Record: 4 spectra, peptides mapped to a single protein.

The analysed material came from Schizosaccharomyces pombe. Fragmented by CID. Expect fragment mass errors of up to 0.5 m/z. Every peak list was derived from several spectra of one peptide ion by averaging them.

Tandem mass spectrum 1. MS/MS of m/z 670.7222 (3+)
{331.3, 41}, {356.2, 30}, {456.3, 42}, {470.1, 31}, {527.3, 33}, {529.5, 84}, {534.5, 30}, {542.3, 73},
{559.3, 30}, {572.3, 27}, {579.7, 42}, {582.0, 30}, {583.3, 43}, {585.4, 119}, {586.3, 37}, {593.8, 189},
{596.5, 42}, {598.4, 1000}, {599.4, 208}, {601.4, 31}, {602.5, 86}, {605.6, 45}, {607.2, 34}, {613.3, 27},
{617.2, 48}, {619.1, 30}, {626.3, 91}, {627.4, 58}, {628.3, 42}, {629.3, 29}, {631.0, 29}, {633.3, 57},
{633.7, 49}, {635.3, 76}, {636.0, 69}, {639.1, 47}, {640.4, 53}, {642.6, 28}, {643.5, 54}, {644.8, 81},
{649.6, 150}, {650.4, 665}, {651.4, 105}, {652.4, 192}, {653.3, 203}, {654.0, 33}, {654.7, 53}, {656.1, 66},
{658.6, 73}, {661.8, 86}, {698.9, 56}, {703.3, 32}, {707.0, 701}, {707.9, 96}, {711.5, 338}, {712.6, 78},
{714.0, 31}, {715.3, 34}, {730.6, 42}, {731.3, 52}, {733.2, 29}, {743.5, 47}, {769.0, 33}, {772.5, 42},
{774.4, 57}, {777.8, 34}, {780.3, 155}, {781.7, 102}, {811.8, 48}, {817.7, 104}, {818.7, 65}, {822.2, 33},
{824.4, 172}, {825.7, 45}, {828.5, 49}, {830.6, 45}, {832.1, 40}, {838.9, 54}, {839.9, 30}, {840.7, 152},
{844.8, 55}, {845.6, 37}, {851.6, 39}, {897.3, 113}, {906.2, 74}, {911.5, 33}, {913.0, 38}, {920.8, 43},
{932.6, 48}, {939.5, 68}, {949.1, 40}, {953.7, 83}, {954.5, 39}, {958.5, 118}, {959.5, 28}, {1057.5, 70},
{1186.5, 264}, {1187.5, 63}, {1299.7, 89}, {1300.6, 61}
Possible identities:
* VAADVEPYLVELLPAVIAK (confidence 0.99)
Explained peaks: 331.3 (y3); 456.3 (b5); 529.5 (b10^2+); 593.8 (b11^2+); 598.4 (y6); 599.4 (y6 isotope); 650.4 (b12^2+); 707.0 (b13^2+); 711.5 (y7); 712.6 (y7 isotope); 840.7 (b16^2+); 897.3 (b17^2+); 953.7 (y9); 958.5 (b9); 959.5 (b9 isotope); 1057.5 (b10); 1186.5 (b11); 1187.5 (b11 isotope); 1299.7 (b12); 1300.6 (b12 isotope)

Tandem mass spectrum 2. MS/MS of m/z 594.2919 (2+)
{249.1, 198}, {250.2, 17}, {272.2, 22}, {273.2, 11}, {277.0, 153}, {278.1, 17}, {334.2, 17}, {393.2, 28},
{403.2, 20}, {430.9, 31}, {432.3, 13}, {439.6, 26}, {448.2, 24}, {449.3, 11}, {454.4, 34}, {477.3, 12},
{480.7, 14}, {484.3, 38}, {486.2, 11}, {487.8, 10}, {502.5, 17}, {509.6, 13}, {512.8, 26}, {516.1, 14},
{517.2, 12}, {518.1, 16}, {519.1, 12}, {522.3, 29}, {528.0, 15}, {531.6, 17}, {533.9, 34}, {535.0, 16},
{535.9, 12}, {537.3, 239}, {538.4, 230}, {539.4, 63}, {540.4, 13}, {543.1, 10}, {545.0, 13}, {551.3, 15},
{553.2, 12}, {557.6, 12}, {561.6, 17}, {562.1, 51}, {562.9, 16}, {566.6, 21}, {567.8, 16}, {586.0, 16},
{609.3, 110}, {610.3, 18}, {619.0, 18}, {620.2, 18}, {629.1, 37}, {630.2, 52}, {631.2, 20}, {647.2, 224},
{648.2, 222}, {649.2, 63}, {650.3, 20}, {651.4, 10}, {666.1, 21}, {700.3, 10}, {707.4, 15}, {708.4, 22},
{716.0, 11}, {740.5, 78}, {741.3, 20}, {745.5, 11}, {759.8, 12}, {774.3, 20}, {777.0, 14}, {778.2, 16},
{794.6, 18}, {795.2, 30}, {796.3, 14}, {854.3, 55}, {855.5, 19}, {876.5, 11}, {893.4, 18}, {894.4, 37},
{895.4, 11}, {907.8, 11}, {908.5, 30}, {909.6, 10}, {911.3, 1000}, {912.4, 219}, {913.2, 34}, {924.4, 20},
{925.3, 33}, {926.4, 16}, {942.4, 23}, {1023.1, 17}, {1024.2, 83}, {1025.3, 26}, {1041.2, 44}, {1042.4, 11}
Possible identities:
* YLGNMSEFVK (confidence 0.99)
Explained peaks: 249.1 (a2); 277.0 (b2); 393.2 (y3); 448.2 (b4); 512.8 (y9^2+); 522.3 (y4); 562.1 (b5-NH3); 562.9 (b5-NH3 isotope); 609.3 (y5); 610.3 (y5 isotope); 666.1 (b6); 795.2 (b7); 796.3 (b7 isotope); 854.3 (y7); 894.4 (y8-NH3); 895.4 (y8-NH3 isotope); 911.3 (y8); 912.4 (y8 isotope); 925.3 (b8-NH3); 926.4 (b8-NH3 isotope); 942.4 (b8); 1024.2 (y9 or b9-NH3); 1041.2 (b9)

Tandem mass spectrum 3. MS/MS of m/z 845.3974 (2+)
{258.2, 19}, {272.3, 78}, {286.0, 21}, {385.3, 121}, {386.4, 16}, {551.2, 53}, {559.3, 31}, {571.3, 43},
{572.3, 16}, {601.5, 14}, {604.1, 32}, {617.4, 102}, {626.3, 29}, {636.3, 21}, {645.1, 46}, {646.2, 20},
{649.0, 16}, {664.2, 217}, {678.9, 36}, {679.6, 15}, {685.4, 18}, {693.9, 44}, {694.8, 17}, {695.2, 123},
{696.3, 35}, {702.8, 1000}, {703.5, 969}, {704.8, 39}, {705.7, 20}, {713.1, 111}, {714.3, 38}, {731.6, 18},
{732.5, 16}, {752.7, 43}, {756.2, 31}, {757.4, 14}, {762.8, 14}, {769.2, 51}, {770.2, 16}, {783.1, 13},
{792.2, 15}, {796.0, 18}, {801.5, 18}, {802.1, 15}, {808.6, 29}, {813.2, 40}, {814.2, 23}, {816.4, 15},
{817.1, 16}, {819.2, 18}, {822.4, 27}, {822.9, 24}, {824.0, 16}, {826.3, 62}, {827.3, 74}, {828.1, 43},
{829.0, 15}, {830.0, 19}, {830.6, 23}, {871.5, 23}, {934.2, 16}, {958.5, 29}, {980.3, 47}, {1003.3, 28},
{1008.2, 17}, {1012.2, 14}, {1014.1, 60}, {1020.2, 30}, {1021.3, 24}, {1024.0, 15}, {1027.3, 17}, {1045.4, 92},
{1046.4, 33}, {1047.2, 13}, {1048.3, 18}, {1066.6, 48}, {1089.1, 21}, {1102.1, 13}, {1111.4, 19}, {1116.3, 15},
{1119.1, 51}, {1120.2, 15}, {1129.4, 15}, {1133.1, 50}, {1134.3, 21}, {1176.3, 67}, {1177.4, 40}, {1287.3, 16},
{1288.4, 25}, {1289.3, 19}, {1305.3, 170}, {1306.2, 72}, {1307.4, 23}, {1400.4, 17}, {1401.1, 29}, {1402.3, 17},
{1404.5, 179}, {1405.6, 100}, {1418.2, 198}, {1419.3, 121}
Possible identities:
* WVPMMSSDNAWLPR (confidence 0.99)
Explained peaks: 286.0 (b2); 385.3 (y3); 386.4 (y3 isotope); 571.3 (y4); 572.3 (y4 isotope); 645.1 (b5); 646.2 (b5 isotope); 702.8 (y12^2+); 756.2 (y6); 958.5 (y8); 1045.4 (y9); 1046.4 (y9 isotope); 1119.1 (b10); 1120.2 (b10 isotope); 1176.3 (y10); 1177.4 (y10 isotope); 1288.4 (b11-NH3); 1289.3 (b11-NH3 isotope); 1305.3 (b11); 1306.2 (b11 isotope); 1404.5 (y12); 1405.6 (y12 isotope); 1418.2 (b12); 1419.3 (b12 isotope)

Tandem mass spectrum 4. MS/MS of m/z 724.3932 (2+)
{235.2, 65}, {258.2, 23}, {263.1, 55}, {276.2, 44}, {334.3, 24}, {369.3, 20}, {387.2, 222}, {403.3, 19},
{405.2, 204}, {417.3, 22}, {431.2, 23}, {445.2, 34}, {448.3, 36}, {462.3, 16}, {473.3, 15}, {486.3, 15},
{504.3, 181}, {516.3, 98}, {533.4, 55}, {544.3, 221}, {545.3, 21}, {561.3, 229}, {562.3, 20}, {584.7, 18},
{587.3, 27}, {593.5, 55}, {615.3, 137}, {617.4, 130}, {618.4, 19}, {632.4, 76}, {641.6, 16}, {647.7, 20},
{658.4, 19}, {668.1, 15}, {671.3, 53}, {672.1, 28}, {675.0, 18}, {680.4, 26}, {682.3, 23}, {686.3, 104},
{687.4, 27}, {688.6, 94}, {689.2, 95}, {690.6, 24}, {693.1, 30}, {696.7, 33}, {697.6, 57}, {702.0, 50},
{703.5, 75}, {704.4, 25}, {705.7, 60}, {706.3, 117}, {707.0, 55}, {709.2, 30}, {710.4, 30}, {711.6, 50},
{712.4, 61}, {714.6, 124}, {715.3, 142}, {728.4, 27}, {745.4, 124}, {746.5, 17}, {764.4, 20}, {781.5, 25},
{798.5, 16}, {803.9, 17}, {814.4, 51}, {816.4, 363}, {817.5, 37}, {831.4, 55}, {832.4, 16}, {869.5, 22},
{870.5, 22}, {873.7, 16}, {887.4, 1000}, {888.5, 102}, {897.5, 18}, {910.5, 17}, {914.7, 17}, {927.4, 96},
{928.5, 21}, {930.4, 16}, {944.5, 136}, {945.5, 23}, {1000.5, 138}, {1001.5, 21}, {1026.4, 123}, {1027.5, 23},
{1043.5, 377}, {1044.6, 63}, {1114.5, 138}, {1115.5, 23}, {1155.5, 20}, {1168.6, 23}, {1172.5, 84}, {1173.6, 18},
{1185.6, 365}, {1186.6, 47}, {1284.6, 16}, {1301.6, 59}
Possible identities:
* YVANIAAQLVEEK (confidence 0.99)
Explained peaks: 235.2 (a2); 258.2 (y2-H2O); 263.1 (b2); 276.2 (y2); 387.2 (y3-H2O); 405.2 (y3); 431.2 (b4-NH3); 448.3 (b4); 504.3 (y4); 544.3 (b5-NH3); 545.3 (b5-NH3 isotope); 561.3 (b5); 562.3 (b5 isotope); 615.3 (b6-NH3); 617.4 (y5); 618.4 (y5 isotope); 632.4 (b6); 686.3 (b7-NH3); 687.4 (b7-NH3 isotope); 715.3 (parent-H2O^2+); 728.4 (y6-NH3); 745.4 (y6); 746.5 (y6 isotope); 814.4 (b8-NH3); 816.4 (y7); 817.5 (y7 isotope); 831.4 (b8); 832.4 (b8 isotope); 869.5 (y8-H2O); 870.5 (y8-NH3); 887.4 (y8); 888.5 (y8 isotope); 927.4 (b9-NH3); 928.5 (b9-NH3 isotope); 944.5 (b9); 945.5 (b9 isotope); 1000.5 (y9); 1001.5 (y9 isotope); 1043.5 (b10); 1044.6 (b10 isotope); 1114.5 (y10); 1115.5 (y10 isotope); 1155.5 (b11-NH3); 1168.6 (y11-NH3); 1172.5 (b11); 1173.6 (b11 isotope); 1185.6 (y11); 1186.6 (y11 isotope); 1301.6 (b12)

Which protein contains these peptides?
Elongation factor 3 (tef3, O94489).

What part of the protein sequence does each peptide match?
VAADVEPYLVELLPAVIAK (85-103), YVANIAAQLVEEK (368-380), YLGNMSEFVK (627-636), WVPMMSSDNAWLPR (836-849).

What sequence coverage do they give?
That is 56 of 1047 residues, so 5%.